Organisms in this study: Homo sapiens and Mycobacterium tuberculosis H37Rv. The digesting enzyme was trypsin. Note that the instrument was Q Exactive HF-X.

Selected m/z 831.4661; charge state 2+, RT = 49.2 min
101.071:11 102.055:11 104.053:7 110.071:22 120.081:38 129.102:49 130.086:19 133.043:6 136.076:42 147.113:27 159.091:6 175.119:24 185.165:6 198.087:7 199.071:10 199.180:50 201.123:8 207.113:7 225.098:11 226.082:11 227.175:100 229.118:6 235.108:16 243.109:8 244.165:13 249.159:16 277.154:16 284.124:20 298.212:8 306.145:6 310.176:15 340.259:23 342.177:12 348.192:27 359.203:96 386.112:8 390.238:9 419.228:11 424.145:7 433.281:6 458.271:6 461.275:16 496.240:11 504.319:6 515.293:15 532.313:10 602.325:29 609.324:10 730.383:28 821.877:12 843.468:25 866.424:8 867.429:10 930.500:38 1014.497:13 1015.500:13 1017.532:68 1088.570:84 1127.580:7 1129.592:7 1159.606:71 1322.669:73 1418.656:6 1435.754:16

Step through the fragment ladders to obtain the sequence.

Since the precursor at m/z 831.4661 has charge 2+, its neutral mass is 1660.918 Da.

y ions, from the C-terminus, starting at water plus a proton (19.018):
y1 175.119: +156.101 = R
y3 359.203: +184.084 = a gap, perhaps P + S
y4 458.271: +99.068 = V
y5 515.293: +57.022 = G
y6 602.325: +87.032 = S
y7 730.383: +128.058 = Q
y8 843.468: +113.085 = L/I
y9 930.500: +87.032 = S
y10 1017.532: +87.032 = S
y11 1088.570: +71.038 = A
y12 1159.606: +71.036 = A
y13 1322.669: +163.063 = Y
y14 1435.754: +113.085 = L/I
Gap between the last y ion and the whole peptide (MH+): 226.17 = a gap consistent with L/I + L/I

The b series goes from the N-terminus, and its starting value is a proton (1.007):
b2 227.175: +226.168 = a gap consistent with L/I + L/I
b3 340.259: +113.084 = L/I

Sequence with mass gaps: [gap 226.168]LYAASSLQSGV[gap 184.084]R. L = Leu or Ile.

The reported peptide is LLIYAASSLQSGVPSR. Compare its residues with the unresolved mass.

226.168: LL, 226.168 by calculation
184.084: PS, 184.085 by calculation
Whole peptide: calculated 1660.915 Da, measured 1660.918.

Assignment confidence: 99%
Fragment assignments:
175.119  y1 +R
359.203  y3 +PS
458.271  y4 +V
515.293  y5 +G
602.325  y6 +S
730.383  y7 +Q
843.468  y8 +L
930.500  y9 +S
1017.532  y10 +S
1088.570  y11 +A
1159.606  y12 +A
1322.669  y13 +Y
1435.754  y14 +I
227.175  b2 +LL
340.259  b3 +I
342.177  y3-NH3
199.180  a2
201.123  internal SL
207.113  internal YA-CO
235.108  internal YA
249.159  internal IY-CO
277.154  internal IY
306.145  internal YAA
348.192  internal IYA
390.238  internal LIY
419.228  internal IYAA
461.275  internal LIYA
101.071  imm Q
136.076  imm Y